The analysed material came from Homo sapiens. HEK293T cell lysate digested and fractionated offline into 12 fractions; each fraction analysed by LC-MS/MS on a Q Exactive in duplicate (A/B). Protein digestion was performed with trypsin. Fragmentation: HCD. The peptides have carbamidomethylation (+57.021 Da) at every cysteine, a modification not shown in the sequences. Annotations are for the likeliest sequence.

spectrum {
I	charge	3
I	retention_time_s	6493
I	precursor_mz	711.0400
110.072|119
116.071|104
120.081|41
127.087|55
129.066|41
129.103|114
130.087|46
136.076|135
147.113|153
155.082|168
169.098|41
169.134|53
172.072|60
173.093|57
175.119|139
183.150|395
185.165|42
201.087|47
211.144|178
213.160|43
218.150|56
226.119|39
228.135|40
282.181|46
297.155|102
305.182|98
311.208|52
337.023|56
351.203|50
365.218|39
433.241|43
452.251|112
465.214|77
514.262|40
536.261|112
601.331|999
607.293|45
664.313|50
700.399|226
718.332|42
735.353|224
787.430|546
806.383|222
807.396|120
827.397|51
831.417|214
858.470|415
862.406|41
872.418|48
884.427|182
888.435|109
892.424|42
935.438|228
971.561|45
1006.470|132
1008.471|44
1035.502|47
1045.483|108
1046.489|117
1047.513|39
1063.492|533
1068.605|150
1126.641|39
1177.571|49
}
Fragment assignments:
110.072	imm. H
127.087	internal GP-CO
129.066	internal AG
129.103	y1-H2O
130.087	y1-NH3
147.113	y1
155.082	internal GP
169.098	internal PA
172.072	b1
173.093	internal AE-CO
183.150	internal PL-CO
201.087	internal AE
211.144	internal PL
218.150	y2
226.119	internal AGP
282.181	internal PLA
297.155	internal PAQ
305.182	y3
433.241	y4
536.261	b5
601.331	y6
607.293	b6
664.313	b7
700.399	y7
718.332	b8-NH3
735.353	b8
787.430	y8
806.383	b9
858.470	y9
935.438	b10
971.561	y10
1006.470	b11
1035.502	a12
1045.483	b12-H2O
1046.489	b12-H2O isotope
1063.492	b12
1068.605	y11
Top candidate: [Carbamyl]-QGVHAAGAAEAGPLASVPAQSAK
P(correct): 90%
Elemental formula: C90H147N29O31
Calculated mass: 2130.0818 Da
Precursor mass error: +7.7 ppm
Share of listed intensity explained: 75%
Bond coverage: 18 of 22
Organism: Homo sapiens
Order not shown by the fragments: G2-A5, P18-A19